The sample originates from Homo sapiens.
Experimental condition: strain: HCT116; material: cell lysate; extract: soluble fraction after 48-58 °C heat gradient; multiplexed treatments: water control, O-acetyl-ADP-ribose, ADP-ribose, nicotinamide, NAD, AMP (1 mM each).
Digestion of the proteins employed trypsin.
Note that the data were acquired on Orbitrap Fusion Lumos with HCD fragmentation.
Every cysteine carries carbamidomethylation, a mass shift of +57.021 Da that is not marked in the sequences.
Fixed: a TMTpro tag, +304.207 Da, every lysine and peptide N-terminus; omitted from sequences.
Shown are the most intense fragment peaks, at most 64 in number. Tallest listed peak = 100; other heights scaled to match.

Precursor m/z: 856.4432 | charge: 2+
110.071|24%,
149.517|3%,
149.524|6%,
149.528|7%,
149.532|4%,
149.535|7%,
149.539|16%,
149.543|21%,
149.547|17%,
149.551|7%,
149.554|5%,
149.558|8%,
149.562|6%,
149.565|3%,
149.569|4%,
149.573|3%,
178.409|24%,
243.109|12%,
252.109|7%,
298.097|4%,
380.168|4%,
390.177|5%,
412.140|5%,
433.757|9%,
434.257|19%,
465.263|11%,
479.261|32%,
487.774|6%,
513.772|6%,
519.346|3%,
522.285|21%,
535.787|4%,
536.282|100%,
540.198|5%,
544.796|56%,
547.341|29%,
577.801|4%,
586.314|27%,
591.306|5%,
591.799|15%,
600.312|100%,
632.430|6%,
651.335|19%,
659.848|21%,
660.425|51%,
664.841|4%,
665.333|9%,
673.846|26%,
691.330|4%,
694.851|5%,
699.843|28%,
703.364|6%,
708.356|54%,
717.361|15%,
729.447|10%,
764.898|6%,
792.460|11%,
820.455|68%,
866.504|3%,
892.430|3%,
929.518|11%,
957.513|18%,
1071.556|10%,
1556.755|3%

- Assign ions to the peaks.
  [(892.430, "y7"), (434.257, "b1"), (547.341, "b2"), (660.425, "b3"), (820.455, "b4"), (957.513, "b5"), (479.261, "b5^2"), (1071.556, "b6"), (536.282, "b6^2"), (600.312, "b7^2"), (673.846, "b8^2"), (717.361, "b9^2"), (591.306, "b7-H2O^2"), (591.799, "b7-NH3^2"), (664.841, "b8-H2O^2"), (665.333, "b8-NH3^2"), (708.356, "b9-H2O^2"), (764.898, "b10-H2O^2"), (519.346, "a2"), (632.430, "a3"), (792.460, "a4"), (929.518, "a5"), (243.109, "NQ internal"), (252.109, "HN internal"), (298.097, "CH internal"), (380.168, "HNQ internal"), (390.177, "NQF internal"), (412.140, "CHN internal"), (540.198, "CHNQ internal"), (110.071, "Imm-H")]

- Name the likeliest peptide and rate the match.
  ELICHNQFSLF
Match confidence: confident

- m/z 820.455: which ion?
  The signal at m/z 820.455 corresponds to b4, namely the first 4 residues (ELIC), charge 1+.